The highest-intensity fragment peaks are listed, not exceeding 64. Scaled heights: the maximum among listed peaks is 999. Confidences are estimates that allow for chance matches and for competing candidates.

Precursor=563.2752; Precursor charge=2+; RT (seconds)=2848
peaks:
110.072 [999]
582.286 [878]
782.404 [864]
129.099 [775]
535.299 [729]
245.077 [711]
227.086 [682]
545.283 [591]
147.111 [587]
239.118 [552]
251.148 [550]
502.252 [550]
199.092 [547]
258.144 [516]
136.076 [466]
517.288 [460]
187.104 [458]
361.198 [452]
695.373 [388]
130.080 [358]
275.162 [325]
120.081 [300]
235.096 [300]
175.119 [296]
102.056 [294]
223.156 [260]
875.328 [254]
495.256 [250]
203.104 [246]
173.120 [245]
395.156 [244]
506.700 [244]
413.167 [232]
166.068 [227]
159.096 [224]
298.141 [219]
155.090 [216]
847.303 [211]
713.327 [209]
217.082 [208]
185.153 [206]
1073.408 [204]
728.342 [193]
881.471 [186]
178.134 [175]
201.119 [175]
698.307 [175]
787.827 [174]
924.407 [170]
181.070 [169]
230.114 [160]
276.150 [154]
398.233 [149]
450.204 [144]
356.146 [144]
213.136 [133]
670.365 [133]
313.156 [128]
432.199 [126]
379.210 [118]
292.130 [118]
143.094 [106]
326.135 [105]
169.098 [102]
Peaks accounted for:
y5 582.286
y7 782.404
b2 245.077
y1 147.111
y2-NH3 258.144
imm(Y) 136.076
y6 695.373
a1 102.056
y4 495.256
b4-H2O 413.167
a2 217.082
y8 881.471
b3-H2O 326.135
Best hit: EDVSLSGYQK (confidence 99%)
Molecular formula: C48H76N12O19 | Calculated monoisotopic mass: 1124.5350 Da | Precursor error: +0.8 ppm | Intensity explained: 27% | Source protein: Twinfilin-2 (TWF2, Q5ZM35) | Protein positions: 127-136 | Taxon: Gallus gallus | Order taken from the database: E1-D2, G7-Q9

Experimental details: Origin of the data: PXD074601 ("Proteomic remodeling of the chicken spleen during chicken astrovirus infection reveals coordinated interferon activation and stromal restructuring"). Derived from Gallus gallus. Conditions of this sample: strain: specific-pathogen-free White Leghorn; material: spleen; time: 4 days post-infection. Proteins were subjected to digestion with trypsin. The instrument used was Q Exactive.